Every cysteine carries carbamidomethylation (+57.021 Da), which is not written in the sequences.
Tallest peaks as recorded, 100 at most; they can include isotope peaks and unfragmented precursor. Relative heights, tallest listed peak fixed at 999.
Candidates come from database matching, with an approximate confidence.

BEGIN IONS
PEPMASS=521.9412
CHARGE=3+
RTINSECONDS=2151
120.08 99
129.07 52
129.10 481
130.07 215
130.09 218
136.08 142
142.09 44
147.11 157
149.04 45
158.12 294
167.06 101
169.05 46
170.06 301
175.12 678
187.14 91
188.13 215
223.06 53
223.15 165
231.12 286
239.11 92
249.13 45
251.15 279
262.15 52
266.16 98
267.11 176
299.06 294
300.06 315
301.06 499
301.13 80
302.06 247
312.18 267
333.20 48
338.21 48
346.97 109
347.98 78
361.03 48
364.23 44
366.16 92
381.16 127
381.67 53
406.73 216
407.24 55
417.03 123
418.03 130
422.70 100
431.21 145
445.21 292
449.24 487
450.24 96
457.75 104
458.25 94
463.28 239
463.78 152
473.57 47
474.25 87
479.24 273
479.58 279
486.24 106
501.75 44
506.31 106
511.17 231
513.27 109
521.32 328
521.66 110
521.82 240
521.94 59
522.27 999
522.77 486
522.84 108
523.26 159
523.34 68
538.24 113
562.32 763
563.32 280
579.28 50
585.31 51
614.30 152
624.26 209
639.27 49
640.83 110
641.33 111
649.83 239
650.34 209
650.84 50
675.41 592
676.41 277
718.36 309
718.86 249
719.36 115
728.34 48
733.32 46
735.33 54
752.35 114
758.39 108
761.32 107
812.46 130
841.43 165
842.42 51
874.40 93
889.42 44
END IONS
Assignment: KHEEDLHILHHR, probability 99%
Modifications: none
Molecular formula: C68H106N24O19
Matched intensity: 41%
Order taken from the database: E4-D5
Fragment matches:
175.12 y1
249.13 b2-NH3
266.16 b2
312.18 y2
338.21 y5++
364.23 internal LHI
406.73 y6++
407.24 y6++ isotope
445.21 b7++
449.24 y3
450.24 y3 isotope
463.28 y7++
463.78 y7++ isotope
479.24 y11+++
479.58 y11+++ isotope
501.75 b8++
511.17 internal HEED
521.94 precursor+++
562.32 y4
563.32 y4 isotope
585.31 y9++
639.27 b5
640.83 y10-H2O++
641.33 y10-NH3++
649.83 y10++
650.34 y10++ isotope
650.84 y10++ 2nd isotope
675.41 y5
676.41 y5 isotope
718.36 y11++
718.86 y11++ isotope
719.36 y11++ 2nd isotope
735.33 b6-NH3
752.35 b6
812.46 y6
889.42 b7

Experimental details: In terms of species, the sample is from Homo sapiens. Recorded for this sample: run type: fraction series; strain: HEK293; material: cells; dose: 250 µg peptide; fraction: 06. Protease for the digest: trypsin. Method used for fragmentation: HCD.